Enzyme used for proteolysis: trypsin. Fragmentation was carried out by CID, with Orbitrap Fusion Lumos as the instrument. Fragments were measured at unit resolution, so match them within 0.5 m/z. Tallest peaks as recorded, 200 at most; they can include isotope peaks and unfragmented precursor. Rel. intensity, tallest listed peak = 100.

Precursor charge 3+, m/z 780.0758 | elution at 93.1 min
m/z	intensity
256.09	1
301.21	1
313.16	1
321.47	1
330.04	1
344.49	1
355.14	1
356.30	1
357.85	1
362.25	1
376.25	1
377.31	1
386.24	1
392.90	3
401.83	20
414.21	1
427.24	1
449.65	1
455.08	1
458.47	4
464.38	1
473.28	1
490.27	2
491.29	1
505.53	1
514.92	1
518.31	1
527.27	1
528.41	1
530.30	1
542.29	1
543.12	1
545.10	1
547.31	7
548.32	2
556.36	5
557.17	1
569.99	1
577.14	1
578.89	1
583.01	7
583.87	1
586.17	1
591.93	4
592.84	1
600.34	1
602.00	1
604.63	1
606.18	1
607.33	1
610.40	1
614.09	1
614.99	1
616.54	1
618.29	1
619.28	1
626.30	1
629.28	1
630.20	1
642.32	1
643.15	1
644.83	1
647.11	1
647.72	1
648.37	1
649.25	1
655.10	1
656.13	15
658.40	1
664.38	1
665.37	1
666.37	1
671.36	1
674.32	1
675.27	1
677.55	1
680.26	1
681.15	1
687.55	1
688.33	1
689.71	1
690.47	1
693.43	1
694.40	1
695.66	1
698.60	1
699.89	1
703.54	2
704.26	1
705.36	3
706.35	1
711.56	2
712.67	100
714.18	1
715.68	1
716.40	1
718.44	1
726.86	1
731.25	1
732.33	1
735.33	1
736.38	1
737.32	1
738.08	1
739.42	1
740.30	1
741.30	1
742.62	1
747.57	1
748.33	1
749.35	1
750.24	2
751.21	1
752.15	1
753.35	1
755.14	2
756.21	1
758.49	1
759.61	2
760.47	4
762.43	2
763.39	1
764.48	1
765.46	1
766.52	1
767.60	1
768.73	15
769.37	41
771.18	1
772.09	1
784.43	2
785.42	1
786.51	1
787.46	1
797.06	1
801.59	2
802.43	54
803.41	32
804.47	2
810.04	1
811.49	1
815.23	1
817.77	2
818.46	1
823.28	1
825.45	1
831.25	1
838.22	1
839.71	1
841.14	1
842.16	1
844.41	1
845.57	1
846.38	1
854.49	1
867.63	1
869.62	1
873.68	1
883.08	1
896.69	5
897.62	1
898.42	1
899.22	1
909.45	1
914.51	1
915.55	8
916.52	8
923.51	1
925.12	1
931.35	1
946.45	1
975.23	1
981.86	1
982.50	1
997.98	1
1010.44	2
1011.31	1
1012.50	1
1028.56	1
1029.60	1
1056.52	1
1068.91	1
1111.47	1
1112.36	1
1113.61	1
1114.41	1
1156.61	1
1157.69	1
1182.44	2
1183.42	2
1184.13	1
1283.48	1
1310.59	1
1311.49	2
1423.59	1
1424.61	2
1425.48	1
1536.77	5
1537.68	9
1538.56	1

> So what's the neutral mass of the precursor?
Evaluating 3 × (m/z − 1.00728) gives 2337.206 Da.

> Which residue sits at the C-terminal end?
K, that is, lysine.

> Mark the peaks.
401.83 y6^2, 458.47 y7^2, 490.27 y2, 491.29 y2 13C, 547.31 y3, 548.32 y3 13C, 556.36 b8^2, 583.01 b9-18^2, 591.93 b9^2, 656.13 b10^2 or y11-18^2, 703.54 b11-18^2, 705.36 y5, 706.35 y5 13C, 712.67 b11^2, 769.37 b12^2, 802.43 y6, 803.41 y6 13C, 896.69 b15^2, 915.55 y7, 1536.77 b12

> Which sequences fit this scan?
(tmt)-DC(cam)TSGPYTAQIIPGTGNK(tmt) [0.99]

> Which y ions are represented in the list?
y2, y3, y5, y6 and y7.